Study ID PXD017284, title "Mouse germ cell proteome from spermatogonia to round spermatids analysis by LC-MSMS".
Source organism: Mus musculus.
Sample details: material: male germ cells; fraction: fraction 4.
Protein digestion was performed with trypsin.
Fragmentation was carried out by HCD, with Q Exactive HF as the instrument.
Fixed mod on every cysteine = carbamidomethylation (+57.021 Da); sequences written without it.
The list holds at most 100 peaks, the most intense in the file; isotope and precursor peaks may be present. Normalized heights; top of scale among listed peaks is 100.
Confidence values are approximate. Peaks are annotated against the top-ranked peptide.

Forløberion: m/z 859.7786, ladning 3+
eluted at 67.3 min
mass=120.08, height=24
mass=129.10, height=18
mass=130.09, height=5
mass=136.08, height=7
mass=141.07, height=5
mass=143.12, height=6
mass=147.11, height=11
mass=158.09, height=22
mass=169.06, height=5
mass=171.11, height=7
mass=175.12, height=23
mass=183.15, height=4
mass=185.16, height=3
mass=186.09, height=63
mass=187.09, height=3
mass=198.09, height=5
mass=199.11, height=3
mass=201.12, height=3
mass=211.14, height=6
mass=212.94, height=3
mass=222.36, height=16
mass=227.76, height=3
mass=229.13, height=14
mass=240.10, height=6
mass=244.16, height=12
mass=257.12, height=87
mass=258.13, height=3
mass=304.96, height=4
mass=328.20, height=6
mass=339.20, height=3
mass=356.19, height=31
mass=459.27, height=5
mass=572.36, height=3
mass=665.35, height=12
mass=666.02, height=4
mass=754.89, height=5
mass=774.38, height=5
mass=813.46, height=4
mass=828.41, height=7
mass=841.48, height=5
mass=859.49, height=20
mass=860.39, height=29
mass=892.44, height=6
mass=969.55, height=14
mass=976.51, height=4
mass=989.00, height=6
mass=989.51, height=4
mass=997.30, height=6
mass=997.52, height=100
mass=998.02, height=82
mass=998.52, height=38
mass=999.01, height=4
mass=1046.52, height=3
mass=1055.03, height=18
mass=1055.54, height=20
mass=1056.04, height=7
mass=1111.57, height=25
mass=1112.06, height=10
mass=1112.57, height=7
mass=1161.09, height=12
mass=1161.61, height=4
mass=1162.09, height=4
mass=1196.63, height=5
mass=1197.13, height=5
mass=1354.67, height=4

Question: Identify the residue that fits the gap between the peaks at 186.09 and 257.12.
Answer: They sit 71.03 apart, and that matches alanine (A) (residue mass 71.04).

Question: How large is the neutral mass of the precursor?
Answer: 2576.314 Da, calculated as (m/z − 1.00728) × 3.

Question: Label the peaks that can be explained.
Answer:
  120.08 F immonium
  143.12 int(AV-CO)
  158.09 a2
  169.06 b2-NH3
  171.11 int(AV)
  175.12 y1
  183.15 int(PL-CO)
  186.09 b2
  187.09 b2 isotope
  201.12 int(VT)
  211.14 int(PL)
  229.13 a3
  240.10 b3-NH3
  257.12 b3
  258.13 b3 isotope
  328.20 y3-NH3
  339.20 int(PLQ)
  356.19 b4
  459.27 y4
  754.89 y14 2+
  813.46 y8
  828.41 y15 2+
  892.44 y16 2+
  969.55 y9
  989.00 y18-NH3 2+
  989.51 y18-NH3 2+ isotope
  997.52 y18 2+
  998.02 y18 2+ isotope
  998.52 y18 2+ 2nd isotope
  1046.52 y19-NH3 2+
  1055.03 y19 2+
  1055.54 y19 2+ isotope
  1056.04 y19 2+ 2nd isotope
  1111.57 y20 2+
  1112.06 y20 2+ isotope
  1112.57 y20 2+ 2nd isotope
  1161.09 y21 2+
  1196.63 y22 2+
  1197.13 y22 2+ isotope
  1354.67 y13-NH3

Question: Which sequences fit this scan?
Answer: NAAVIDPLQFHMGVDRPGVTNVAR
Confidence: 99%
Other possibilities: none

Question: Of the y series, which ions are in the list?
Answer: y1, y4, y8, y9, y14, y15, y16, y18, y19, y20, y21 and y22.

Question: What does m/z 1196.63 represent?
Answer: m/z 1196.63 represents y22 2+, namely the last 22 residues (AVIDPLQFHMGVDRPGVTNVAR), charge 2+.

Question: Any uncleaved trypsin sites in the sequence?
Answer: Missed cleavages: none.